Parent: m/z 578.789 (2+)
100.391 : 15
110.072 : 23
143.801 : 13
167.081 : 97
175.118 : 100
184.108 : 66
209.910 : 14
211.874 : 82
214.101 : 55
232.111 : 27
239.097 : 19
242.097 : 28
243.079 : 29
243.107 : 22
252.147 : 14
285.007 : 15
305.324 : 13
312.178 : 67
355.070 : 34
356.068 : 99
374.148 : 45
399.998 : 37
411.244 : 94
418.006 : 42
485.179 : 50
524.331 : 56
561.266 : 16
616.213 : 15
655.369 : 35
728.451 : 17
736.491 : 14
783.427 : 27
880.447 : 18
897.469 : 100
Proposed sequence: QMNQMIVHR [almost certain]
Mods: none
Monoisotopic mass: 1155.5641 Da
Share of listed intensity explained: 52%
Cleavages seen: 7 of 8
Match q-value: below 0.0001
Source protein: Asparagine synthetase [glutamine-hydrolyzing] 1 (asnB, P54420)
Residues: 25-33
Protein's organism: Bacillus subtilis
Neutral mass: 1155.563 Da
Stretches of unproven order: Q1-M2
Annotated peaks:
100.391 : 15 n/a
110.072 : 23 imm(H)
143.801 : 13 n/a
167.081 : 97 n/a
175.118 : 100 y1
184.108 : 66 n/a
209.910 : 14 n/a
211.874 : 82 n/a
214.101 : 55 n/a
232.111 : 27 a2
239.097 : 19 n/a
242.097 : 28 b2-H2O
243.079 : 29 b2-NH3
243.107 : 22 internal-NQ
252.147 : 14 n/a
285.007 : 15 n/a
305.324 : 13 n/a
312.178 : 67 y2
355.070 : 34 n/a
356.068 : 99 n/a
374.148 : 45 b3
399.998 : 37 n/a
411.244 : 94 y3
418.006 : 42 n/a
485.179 : 50 b4-NH3
524.331 : 56 y4
561.266 : 16 n/a
616.213 : 15 n/a
655.369 : 35 y5
728.451 : 17 n/a
736.491 : 14 n/a
783.427 : 27 y6
880.447 : 18 y7-NH3
897.469 : 100 y7

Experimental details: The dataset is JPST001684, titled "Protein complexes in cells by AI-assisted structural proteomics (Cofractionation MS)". Sample source (organism): Bacillus subtilis subsp. subtilis str. 168. Peptides were produced with trypsin as the protease. Run on Q Exactive.